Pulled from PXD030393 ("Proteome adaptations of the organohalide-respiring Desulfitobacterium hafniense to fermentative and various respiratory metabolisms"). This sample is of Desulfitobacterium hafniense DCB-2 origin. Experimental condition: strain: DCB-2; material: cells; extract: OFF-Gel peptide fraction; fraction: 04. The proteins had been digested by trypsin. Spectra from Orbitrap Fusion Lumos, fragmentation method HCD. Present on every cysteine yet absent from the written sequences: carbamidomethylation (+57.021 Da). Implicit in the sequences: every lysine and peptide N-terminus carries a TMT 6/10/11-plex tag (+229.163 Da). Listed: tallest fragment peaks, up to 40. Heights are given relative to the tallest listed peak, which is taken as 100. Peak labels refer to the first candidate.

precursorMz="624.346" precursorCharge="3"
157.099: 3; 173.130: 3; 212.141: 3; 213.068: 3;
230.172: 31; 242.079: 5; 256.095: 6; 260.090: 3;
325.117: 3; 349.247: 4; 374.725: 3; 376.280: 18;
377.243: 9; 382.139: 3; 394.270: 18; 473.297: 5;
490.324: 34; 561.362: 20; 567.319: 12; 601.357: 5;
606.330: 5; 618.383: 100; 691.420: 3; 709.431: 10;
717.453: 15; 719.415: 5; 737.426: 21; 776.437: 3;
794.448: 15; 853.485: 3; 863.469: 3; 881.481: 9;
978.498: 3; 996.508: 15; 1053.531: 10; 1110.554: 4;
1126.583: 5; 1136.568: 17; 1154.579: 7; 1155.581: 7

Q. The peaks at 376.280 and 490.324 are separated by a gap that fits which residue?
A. They sit 114.044 apart, and that matches asparagine (N) (residue mass 114.043).

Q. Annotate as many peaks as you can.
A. 376.280 [y1], 490.324 [y2], 561.362 [y3], 618.383 [y4], 717.453 [y5], 377.243 [b1], 567.319 [b2], 737.426 [b4], 794.448 [b5], 881.481 [b6], 996.508 [b7], 1053.531 [b8], 1154.579 [b9], 473.297 [y2-NH3], 601.357 [y4-NH3], 606.330 [b3-H2O], 719.415 [b4-H2O], 776.437 [b5-H2O], 863.469 [b6-H2O], 978.498 [b7-H2O], 1136.568 [b9-H2O], 349.247 [a1], 709.431 [a4], 853.485 [a6], 1126.583 [a9], 157.099 [int VG], 242.079 [int GSD-H2O], 260.090 [int GSD], 230.172 [cleaved tag], 1155.581 [b9 M+1]

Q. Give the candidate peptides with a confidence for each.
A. FW(kyn)GLGSDGTVGANK (strong)

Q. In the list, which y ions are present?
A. y1, y2, y3, y4 and y5.

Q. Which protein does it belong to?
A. Pyruvate:ferredoxin oxidoreductase (Dhaf_0054, B8FY18), residues 420 to 433 (shared; other genes: 1).

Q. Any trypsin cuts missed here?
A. No missed sites.

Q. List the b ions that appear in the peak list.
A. b1, b2, b4, b5, b6, b7, b8 and b9.